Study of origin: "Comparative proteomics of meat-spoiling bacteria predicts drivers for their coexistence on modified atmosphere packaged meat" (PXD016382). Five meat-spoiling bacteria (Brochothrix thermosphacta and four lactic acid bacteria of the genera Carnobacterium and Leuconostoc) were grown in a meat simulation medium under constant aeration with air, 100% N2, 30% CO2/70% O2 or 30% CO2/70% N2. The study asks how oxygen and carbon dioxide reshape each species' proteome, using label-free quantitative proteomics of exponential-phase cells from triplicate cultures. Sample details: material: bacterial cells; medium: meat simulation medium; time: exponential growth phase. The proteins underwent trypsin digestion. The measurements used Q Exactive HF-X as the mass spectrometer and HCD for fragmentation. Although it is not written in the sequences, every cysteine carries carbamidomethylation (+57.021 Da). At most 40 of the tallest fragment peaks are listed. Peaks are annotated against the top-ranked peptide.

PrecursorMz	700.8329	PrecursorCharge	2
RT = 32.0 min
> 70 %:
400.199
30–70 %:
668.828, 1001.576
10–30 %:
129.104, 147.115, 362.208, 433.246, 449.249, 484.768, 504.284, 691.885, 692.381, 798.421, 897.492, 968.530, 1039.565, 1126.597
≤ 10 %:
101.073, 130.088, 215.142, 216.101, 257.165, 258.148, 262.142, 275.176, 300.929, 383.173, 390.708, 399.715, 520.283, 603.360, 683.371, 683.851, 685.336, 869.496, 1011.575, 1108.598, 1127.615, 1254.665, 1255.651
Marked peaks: 147.12 (y1 +K); 262.14 (y2 +D); 400.20 (b3 +RNE); 130.09 (y1-NH3); 383.17 (b3-NH3)
Proposed sequence: RNEQYM[Oxidation]MGLDK 40%; RNEQYMM[Oxidation]GLDK 35%
Positional isomers that this scan does not fully resolve.
Measured neutral mass: 1399.651 Da